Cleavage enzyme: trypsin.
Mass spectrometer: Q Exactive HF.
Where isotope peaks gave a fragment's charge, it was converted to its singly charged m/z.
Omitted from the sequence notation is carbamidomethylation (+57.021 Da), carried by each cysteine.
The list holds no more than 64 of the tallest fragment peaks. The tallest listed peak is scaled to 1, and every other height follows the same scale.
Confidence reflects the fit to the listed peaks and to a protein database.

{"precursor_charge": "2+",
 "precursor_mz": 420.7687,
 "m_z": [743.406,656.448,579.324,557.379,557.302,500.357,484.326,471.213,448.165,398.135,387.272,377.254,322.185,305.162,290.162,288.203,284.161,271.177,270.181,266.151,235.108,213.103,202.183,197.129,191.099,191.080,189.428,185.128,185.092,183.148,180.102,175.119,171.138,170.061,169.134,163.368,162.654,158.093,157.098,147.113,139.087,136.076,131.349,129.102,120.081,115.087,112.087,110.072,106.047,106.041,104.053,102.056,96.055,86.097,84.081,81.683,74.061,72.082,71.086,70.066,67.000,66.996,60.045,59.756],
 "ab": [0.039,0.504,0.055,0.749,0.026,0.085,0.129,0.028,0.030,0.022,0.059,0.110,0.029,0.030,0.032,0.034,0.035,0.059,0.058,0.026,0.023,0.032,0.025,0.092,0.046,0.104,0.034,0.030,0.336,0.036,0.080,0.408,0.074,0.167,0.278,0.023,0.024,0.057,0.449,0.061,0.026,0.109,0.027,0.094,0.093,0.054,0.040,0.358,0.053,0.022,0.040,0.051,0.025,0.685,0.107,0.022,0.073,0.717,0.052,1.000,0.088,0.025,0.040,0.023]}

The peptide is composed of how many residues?
Length: 8 residues.

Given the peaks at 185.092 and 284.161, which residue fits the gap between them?
For a gap of 99.069, the match is valine (V), with residue mass 99.068.

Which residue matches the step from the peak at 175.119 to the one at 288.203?
Observed 113.084, residue mass 113.084, matched to leucine or isoleucine (L/I).

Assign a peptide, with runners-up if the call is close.
SPVGLVLR (almost certain)

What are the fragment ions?
mz,ion
175.119,y1
288.203,y2
387.272,y3
500.357,y4
557.379,y5
656.448,y6
377.254,y7++
185.092,b2
284.161,b3
158.093,y1-NH3
271.177,y2-NH3
266.151,b3-H2O
60.045,a1
157.098,a2
169.134,internal PV-CO
197.129,internal PV
270.181,internal VGL
70.066,imm. P
72.082,imm. V
86.097,imm. L/I
112.087,imm. R-NH3

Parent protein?
Mycothiol-dependent maleylpyruvate isomerase metal-binding domain-containing protein (SRIMR7_30865, A0ABY3Z9X1), residues 146 to 153.